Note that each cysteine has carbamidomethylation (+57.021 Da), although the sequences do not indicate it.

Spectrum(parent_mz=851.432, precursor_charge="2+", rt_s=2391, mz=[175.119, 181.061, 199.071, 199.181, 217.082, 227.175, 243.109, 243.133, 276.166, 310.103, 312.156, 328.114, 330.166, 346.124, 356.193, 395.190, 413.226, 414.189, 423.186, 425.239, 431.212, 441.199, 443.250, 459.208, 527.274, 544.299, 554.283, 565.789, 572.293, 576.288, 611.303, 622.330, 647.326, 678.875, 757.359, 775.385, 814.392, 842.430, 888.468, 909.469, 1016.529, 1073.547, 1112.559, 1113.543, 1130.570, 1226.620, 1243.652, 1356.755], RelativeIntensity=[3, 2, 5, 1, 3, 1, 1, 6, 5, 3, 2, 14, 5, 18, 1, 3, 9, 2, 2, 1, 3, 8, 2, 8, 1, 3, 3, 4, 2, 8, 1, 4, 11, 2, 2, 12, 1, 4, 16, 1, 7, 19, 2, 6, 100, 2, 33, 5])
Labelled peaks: 175.119 y1+; 276.166 y2+; 413.226 y3+; 576.288 y4+; 647.326 y5+; 775.385 y6+; 888.468 y7+; 1016.529 y8+; 1073.547 y9+; 1130.570 y10+; 565.789 y10++; 1243.652 y11+; 622.330 y11++; 678.875 y12++; 217.082 b2+; 346.124 b3+; 459.208 b4+; 572.293 b5+; 814.392 b8+; 1112.559 y10-H2O+; 1113.543 y10-NH3+; 1226.620 y11-NH3+; 199.071 b2-H2O+; 328.114 b3-H2O+; 441.199 b4-H2O+; 554.283 b5-H2O+; 611.303 b6-H2O+; 909.469 b9-H2O+; 431.212 a4+; 544.299 a5+; 842.430 precursor-H2O++; 199.181 internal LL-CO; 227.175 internal LL; 243.109 internal GGQ; 243.133 internal EL; 312.156 internal SEL-H2O; 330.166 internal SEL; 356.193 internal LGGQ; 443.250 internal SELL
Ranking:
1. ESELLGGQLQAYHTR: 0.99
Mods: none
Theoretical neutral mass: 1700.8482 Da
Intensity explained: 94%
Bond coverage: 13 of 14
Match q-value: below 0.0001
Protein's organism: Sordaria macrospora
Measured neutral mass: 1700.849 Da
Residues whose order the peaks leave open: E1-S2

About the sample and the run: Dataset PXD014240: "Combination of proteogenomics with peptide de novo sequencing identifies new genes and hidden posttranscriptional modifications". In terms of species, the sample is from Sordaria macrospora. Sample conditions: strain: R19027 (wild type); genotype: wild type; genome: PRJNA391581; material: mycelium; time: 7 days; medium: BMM liquid medium; method: trypsin digestion, pH 8. The protease here was trypsin.